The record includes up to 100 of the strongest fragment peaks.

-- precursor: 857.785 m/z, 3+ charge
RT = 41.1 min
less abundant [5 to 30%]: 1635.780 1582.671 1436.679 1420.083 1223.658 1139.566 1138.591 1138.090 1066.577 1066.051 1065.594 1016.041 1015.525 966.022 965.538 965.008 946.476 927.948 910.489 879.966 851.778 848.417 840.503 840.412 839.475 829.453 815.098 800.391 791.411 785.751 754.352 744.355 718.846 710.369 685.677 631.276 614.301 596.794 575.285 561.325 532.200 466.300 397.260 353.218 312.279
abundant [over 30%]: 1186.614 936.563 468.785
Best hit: GAAPSGTTAVLSALESAEPPALAALQR and a sodium ion in place of a proton (+21.982 Da), position not fixed by the fragments
Estimated confidence: 40%
Peak labels:
ion	m/z
y9+	936.563
y9++	468.785
y10+	1065.594
y12+	1223.658
y17++	879.966
y19++	965.008
y20++	1015.525
y21++	1066.051
y23++	1138.090
y24++	1186.614
y24+++	791.411
b18+	1635.780
precursor-H2O+++	851.778
int. PALA	353.218
y23++ isotope	1138.591

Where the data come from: The sample analysed here came from Myxococcus xanthus. Conditions of this sample: material: cells; treatment: biotin 100 µM and cephalexin 35 µg/ml; time: 4 h; medium: 1% CTT liquid medium; extract: streptavidin enrichment of biotinylated proteins, on-bead tryptic digest. The protein sample was treated with trypsin for digestion. MS/MS on Orbitrap Exploris 480, fragmentation by HCD.